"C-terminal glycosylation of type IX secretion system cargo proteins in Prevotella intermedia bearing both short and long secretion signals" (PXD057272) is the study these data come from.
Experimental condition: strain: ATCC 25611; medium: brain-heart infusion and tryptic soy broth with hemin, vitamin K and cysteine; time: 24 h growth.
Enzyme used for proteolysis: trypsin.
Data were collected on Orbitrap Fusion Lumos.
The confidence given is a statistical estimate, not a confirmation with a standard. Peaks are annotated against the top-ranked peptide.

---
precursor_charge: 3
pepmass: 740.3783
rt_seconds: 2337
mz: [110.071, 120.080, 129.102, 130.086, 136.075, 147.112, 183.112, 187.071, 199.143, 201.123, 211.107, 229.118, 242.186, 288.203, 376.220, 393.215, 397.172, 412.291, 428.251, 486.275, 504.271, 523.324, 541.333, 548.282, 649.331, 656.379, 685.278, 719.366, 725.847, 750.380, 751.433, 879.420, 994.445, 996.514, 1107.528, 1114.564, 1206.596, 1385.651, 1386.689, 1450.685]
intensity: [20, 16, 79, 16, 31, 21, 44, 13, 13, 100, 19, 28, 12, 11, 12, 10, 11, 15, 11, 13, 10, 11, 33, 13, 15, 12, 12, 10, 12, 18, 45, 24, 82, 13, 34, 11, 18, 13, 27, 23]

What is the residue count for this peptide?
Its length is 19 residues.

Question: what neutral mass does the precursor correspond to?
(m/z − 1.00728) × 3 = 2218.113 Da.

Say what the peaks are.
110.071 -> imm. H | 129.102 -> y1-H2O+ | 130.086 -> y1-NH3+ | 136.075 -> imm. Y | 147.112 -> y1+ | 187.071 -> EG internal | 201.123 -> a2+ | 211.107 -> b2-H2O+ | 229.118 -> b2+ | 242.186 -> LK internal | 376.220 -> b7-H2O++ | 393.215 -> y3-H2O+ | 397.172 -> b4-H2O+ | 412.291 -> GLKI internal | 428.251 -> EGLK internal | 486.275 -> KIPM[Oxidation] internal | 548.282 -> y4+ | 649.331 -> y5+ | 725.847 -> y12++ | 750.380 -> y6+ | 751.433 -> b7-H2O+ | 879.420 -> y7+ | 994.445 -> y8+ | 996.514 -> b9-NH3+ | 1107.528 -> y9+ | 1206.596 -> y10+ | 1386.689 -> y12-CH4SO+ | 1450.685 -> y12+

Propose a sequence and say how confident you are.
1. EVEGLKIPM[Oxidation]VLDETTHTYK, 99%

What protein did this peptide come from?
Lipocalin-like domain-containing protein (PIOMA14_I_0028, A0A0S3UG84), residues 272 to 290 (other genes whose proteins hold it: 4).

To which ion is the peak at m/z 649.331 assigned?
The annotation at m/z 649.331 is y5+, which stands for the last 5 residues (THTYK), charge 1+.

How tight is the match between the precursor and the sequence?
Calculation gives m/z 740.3803, hence an error of -2.7 ppm.